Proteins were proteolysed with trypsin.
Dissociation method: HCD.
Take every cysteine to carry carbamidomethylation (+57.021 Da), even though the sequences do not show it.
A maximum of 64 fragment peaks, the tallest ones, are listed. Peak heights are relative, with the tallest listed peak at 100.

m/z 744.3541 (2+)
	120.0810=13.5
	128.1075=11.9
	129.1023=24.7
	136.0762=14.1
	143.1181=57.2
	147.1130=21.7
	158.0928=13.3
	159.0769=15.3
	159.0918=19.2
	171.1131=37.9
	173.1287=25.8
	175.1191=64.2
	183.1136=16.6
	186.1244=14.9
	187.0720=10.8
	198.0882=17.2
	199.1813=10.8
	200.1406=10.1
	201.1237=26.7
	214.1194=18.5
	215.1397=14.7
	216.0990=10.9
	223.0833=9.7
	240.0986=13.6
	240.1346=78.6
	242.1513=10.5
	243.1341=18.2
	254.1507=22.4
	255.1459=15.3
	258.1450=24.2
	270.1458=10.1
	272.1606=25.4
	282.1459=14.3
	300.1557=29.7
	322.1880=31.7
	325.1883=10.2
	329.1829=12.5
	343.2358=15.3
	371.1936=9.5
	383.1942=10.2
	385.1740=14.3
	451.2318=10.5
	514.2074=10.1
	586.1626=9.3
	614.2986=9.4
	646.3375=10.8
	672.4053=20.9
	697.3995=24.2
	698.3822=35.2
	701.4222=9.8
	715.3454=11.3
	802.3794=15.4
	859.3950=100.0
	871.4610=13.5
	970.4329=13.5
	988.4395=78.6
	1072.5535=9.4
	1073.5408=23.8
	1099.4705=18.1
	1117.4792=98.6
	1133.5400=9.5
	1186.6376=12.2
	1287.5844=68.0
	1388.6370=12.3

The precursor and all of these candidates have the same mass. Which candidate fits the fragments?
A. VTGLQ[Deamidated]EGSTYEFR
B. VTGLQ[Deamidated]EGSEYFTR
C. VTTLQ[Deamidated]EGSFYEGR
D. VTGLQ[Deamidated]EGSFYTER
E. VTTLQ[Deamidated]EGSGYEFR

Pick A, VTGLQ[Deamidated]EGSTYEFR. How many b and y ions does each candidate match? 13 for A, 10 for B, 4 for C, 10 for D and 7 for E.

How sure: 0.99
Annotated peaks:
175.1191 → y1+
322.1880 → y2+
451.2318 → y3+
614.2986 → y4+
715.3454 → y5+
802.3794 → y6+
859.3950 → y7+
988.4395 → y8+
1117.4792 → y9+
1287.5844 → y11+
1388.6370 → y12+
201.1237 → b2+
258.1450 → b3+
158.0928 → y1-NH3+
970.4329 → y8-H2O+
1099.4705 → y9-H2O+
183.1136 → b2-H2O+
240.1346 → b3-H2O+
173.1287 → a2+
143.1181 → internal GL-CO
159.0769 → internal TG
171.1131 → internal GL
187.0720 → internal EG
215.1397 → internal LQ[Deamidated]-CO
243.1341 → internal LQ[Deamidated]
254.1507 → internal TGL-H2O
272.1606 → internal TGL
300.1557 → internal GLQ[Deamidated]
120.0810 → imm F
136.0762 → imm Y